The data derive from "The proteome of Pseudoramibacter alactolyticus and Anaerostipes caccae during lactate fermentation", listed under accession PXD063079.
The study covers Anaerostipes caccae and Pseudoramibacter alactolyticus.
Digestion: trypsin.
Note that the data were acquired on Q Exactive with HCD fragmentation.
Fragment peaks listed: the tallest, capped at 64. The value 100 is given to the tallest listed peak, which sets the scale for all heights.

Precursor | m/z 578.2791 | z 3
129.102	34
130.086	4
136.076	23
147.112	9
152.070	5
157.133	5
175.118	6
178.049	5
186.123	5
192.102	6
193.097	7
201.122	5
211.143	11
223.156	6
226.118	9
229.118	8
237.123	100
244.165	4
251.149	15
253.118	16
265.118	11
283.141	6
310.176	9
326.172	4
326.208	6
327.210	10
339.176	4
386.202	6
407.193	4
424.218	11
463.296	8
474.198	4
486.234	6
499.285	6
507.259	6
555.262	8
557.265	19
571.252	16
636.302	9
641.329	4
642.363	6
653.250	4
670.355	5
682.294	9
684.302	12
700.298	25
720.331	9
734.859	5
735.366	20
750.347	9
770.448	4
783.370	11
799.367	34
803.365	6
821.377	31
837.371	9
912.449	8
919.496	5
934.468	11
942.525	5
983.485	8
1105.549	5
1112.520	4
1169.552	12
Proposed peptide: TYGNKGEAIVEM[Oxidation]NYK
Confidence: 99%
Modifications: oxidation on M12
Chemical formula: C75H117N19O26S
Mass error: +1.0 ppm
Share of listed intensity explained: 64%
Bonds covered: 11 of 14
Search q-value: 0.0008
Protein match: Pyruvate:ferredoxin oxidoreductase (nifJ, E6MEU9)
Protein positions: 593-607
Assignments:
- 147.11: y1
- 310.18: y2
- 424.22: y3
- 571.25: y4
- 700.30: y5
- 799.37: y6
- 912.45: y7
- 983.49: y8
- 1112.52: y9
- 1169.55: y10
- 734.86: y13++
- 265.12: b2
- 750.35: b7
- 821.38: b8
- 934.47: b9
- 129.10: y1-H2O
- 130.09: y1-NH3
- 407.19: y3-NH3
- 507.26: y4-CH4SO
- 636.30: y5-CH4SO
- 682.29: y5-H2O
- 735.37: y6-CH4SO
- 1105.55: y10-CH4SO
- 803.37: b8-H2O
- 237.12: a2
- 186.12: int. KG
- 201.12: int. VE-CO
- 229.12: int. VE
- 386.20: int. KGEA
- 136.08: imm(Y)